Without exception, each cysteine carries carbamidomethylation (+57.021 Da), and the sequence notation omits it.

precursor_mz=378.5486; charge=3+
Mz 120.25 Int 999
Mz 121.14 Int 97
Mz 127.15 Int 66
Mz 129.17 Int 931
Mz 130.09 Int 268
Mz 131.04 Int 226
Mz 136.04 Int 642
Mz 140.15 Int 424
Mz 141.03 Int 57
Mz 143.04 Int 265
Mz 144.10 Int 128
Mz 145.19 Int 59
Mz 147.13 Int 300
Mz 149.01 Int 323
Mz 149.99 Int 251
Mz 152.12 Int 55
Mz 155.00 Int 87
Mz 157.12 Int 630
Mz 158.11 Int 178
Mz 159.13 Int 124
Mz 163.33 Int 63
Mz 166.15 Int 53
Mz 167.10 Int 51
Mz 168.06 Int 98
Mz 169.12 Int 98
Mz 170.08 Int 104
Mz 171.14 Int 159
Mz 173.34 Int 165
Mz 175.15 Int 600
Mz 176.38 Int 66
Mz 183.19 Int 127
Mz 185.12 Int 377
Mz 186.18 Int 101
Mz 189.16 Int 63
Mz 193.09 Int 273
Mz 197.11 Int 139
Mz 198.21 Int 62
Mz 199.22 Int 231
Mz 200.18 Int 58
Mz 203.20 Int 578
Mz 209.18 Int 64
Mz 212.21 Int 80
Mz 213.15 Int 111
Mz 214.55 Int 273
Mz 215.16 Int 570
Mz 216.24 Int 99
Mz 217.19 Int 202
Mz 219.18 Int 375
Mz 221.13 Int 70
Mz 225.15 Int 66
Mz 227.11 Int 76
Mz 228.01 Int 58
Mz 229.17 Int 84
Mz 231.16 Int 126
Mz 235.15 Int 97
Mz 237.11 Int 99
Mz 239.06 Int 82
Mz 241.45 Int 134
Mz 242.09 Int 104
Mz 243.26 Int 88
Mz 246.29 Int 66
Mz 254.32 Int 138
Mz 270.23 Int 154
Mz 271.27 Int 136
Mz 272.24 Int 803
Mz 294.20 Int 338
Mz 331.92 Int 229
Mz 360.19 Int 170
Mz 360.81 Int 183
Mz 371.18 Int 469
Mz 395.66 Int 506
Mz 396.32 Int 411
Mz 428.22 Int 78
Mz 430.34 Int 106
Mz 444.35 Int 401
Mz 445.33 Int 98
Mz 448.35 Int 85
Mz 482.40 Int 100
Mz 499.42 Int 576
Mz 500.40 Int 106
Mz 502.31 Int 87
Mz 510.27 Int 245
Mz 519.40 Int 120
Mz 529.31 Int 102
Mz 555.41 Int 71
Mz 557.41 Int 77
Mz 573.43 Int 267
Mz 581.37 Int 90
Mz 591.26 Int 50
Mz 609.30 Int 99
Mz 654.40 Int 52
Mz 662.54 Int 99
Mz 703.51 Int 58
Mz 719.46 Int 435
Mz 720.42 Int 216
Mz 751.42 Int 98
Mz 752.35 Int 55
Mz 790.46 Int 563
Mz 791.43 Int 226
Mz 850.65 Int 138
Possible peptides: {"TEIAGYKVPR": 0.99}
Molecular formula: C51H84N14O15 | Monoisotopic mass: 1132.6241 Da | Mass error: -0.1 ppm | From protein: Medium/long-chain-fatty-acid--CoA/3-oxocholest-4-en-26-oate--CoA ligase (fadD19, A0R4Q2) | Species: Mycolicibacterium smegmatis | Observed mass: 1132.624 Da | Residues whose order the peaks leave open: T1-E2
Fragment assignments:
immonium Y	136.04
y1-H2O	157.12
y1	175.15
a2	203.20
b2-H2O	213.15
b2	231.16
y2	272.24
y5(2+)	331.92
y6(2+)	360.19
y3	371.18
y7(2+)	395.66
y4	499.42
y4 iso1	500.40
y6	719.46
y6 iso1	720.42
y7	790.46
y7 iso1	791.43

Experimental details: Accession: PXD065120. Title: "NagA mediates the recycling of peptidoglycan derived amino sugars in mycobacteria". The sample was obtained from Mycolicibacterium smegmatis. Sample details: material: whole cells; medium: Middlebrook 7H9; time: mid-exponential phase (OD600 0.8); genotype: wild type. Proteins were digested with trypsin. Tandem mass spectra were obtained on Orbitrap Fusion. Fragment m/z values are accurate only to about 0.5.